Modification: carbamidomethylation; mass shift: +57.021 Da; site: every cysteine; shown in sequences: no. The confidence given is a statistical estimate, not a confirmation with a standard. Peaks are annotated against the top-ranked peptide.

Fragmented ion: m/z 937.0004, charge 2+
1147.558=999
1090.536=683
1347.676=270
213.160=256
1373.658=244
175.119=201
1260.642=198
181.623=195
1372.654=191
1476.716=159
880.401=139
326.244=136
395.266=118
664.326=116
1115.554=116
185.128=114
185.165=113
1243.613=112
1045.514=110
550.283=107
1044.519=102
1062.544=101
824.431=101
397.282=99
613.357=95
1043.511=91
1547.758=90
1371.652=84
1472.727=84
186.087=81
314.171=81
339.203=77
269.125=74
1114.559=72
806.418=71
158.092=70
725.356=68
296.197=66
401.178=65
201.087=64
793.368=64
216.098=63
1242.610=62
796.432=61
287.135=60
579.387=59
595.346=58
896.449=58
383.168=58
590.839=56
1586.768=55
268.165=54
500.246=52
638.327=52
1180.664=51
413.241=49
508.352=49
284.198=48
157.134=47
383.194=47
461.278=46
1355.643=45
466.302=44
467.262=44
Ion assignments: 175.119 y1 +R, 550.283 y4 +PFM, 664.326 y5 +N, 793.368 y6 +E, 880.401 y7 +S, 1090.536 y9 +PL, 1147.558 y10 +G, 1260.642 y11 +L, 1347.676 y12 +S, 1476.716 y13 +E, 1547.758 y14 +A, 213.160 b2 +LV, 326.244 b3 +L, 397.282 b4 +A, 613.357 b6 +ES, 158.092 y1-NH3, 1243.613 y11-NH3, 595.346 b6-H2O, 185.165 a2, 157.134 int(LA-CO), 185.128 int(LA), 201.087 int(AE), 268.165 int(LGP), 284.198 int(VLA), 314.171 int(LAE), 413.241 int(VLAE)
First choice: LVLAESLGPLSENPFMR
Estimated confidence: confident
Mods: none
Theoretical neutral mass: 1871.9815 Da
Error: +2.5 ppm
Bonds covered: 12 of 16
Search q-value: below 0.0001
Residues the ladder does not order: L1-V2, P9-L10, P14-M16

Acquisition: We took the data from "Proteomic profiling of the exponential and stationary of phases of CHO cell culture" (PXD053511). The sample was prepared from Cricetulus griseus. Conditions of this sample: strain: CHO-K1GS (non-antibody producing); material: cell pellet; medium: CD FortiCHO with 4 mM L-glutamine; treatment: cycloheximide before harvest; dose: 100 µg/ml for 5 min; time: 96 h (exponential phase). Protease for the digest: trypsin. Instrument and fragmentation method: Orbitrap Eclipse, HCD.